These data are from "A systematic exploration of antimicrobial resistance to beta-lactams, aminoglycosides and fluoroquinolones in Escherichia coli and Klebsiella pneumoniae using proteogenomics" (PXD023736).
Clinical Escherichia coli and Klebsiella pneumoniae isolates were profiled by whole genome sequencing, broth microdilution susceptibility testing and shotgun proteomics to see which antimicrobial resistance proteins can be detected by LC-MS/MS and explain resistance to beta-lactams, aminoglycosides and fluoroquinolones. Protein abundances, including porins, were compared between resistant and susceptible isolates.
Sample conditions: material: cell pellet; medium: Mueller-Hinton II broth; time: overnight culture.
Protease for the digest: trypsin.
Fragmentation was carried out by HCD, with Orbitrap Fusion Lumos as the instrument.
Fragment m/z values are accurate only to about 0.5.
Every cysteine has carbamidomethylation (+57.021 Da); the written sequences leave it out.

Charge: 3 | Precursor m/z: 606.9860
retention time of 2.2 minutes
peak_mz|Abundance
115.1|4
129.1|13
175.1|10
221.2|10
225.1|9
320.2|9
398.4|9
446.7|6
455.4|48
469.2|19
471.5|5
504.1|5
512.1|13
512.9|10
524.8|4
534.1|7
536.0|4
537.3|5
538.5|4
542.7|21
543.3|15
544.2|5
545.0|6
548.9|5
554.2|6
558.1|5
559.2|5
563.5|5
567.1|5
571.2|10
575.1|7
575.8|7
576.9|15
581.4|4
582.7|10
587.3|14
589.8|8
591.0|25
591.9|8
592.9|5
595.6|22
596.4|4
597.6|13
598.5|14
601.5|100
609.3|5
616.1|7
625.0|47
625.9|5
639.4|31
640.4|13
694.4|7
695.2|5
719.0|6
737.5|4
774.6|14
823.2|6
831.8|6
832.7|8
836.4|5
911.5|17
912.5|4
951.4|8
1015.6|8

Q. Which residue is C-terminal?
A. Arginine (R)

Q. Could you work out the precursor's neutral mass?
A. Taking the proton mass 1.00728 off the m/z and then multiplying by 3 gives 1817.936 Da.

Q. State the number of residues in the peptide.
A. 17 amino acid residues.

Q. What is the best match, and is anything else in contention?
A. {"GGGNERPQNNRPAAKPR": "secure, 99%"}

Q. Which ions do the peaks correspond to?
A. y8 2+ = 455.4, y11 2+ = 625.0, y6 = 639.4, b11 2+ = 591.0, y12 3+ = 469.2, b15 2+ = 774.6, y13 3+ or y9 2+ = 512.1, y6 isotope = 640.4, b6 = 571.2, y1 = 175.1, y6 2+ = 320.2, b6-NH3 = 554.2, b16 2+ = 823.2, b2 = 115.1

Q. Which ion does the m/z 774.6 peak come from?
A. The peak at m/z 774.6 comes from b15 2+, that is, the first 15 residues (GGGNERPQNNRPAAK), charge 2+.

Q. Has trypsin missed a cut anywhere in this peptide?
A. No.